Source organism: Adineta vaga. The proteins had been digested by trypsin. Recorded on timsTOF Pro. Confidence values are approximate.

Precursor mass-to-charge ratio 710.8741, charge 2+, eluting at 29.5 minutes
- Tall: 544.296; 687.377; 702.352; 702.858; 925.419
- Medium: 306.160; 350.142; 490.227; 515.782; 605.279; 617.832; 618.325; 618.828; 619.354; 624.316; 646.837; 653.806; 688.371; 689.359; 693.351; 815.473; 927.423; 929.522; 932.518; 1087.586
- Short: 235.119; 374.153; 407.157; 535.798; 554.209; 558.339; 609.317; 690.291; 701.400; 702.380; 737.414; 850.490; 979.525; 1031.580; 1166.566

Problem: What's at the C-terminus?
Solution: It is arginine (R).

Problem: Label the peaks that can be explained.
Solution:
  306.160 a2
  515.782 y9^2
  544.296 y10^2
  558.339 y5
  609.317 y11-NH3^2
  617.832 y11^2
  687.377 y6
  702.352 prec-NH3^2
  702.858 prec-NH3^2+i
  815.473 y7
  929.522 y8
  1087.586 y10

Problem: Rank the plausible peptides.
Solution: WFGTNKENAVVR (near certain, 99%)

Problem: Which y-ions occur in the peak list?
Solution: y5, y6, y7, y8, y9, y10 and y11.

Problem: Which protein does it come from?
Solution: Large ribosomal subunit protein uL6 (EDS130_LOCUS23636, A0A814TMC2, Adineta ricciae), residues 58 to 69 (shared; other genes: 9).